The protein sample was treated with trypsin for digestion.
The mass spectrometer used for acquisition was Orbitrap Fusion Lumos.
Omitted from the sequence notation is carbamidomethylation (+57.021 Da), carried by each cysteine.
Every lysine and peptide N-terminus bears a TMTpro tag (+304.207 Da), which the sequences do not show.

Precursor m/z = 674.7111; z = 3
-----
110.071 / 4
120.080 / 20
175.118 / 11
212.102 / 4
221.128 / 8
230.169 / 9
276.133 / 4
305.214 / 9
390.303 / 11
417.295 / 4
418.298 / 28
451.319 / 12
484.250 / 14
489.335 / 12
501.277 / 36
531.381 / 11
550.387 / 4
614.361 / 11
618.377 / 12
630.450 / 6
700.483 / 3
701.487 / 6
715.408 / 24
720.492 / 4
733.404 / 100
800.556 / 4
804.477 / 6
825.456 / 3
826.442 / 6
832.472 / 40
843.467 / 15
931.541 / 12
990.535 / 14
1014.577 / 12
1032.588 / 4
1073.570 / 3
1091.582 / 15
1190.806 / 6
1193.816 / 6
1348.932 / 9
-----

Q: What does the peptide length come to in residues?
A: The peptide is 15 residues long.

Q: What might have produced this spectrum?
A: LAEDVVTFQTLPTQR
Est. probability: 0.99

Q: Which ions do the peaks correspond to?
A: [(120.080, "imm F"), (175.118, "y1"), (276.133, "internal FQ"), (305.214, "cleaved tag"), (390.303, "a1"), (418.298, "b1"), (484.250, "y4-NH3"), (489.335, "b2"), (501.277, "y4"), (614.361, "y5"), (618.377, "b3"), (715.408, "y6"), (733.404, "b4"), (804.477, "a5"), (825.456, "y7-H2O"), (826.442, "y7-NH3"), (832.472, "b5"), (843.467, "y7"), (931.541, "b6"), (990.535, "y8"), (1014.577, "b7-H2O"), (1032.588, "b7"), (1073.570, "y9-H2O"), (1091.582, "y9")]

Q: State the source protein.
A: Exportin-5 (Xpo5, Q924C1), residues 160 to 174.

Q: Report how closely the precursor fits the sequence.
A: Calculated m/z: 674.7112; error: -0.2 ppm.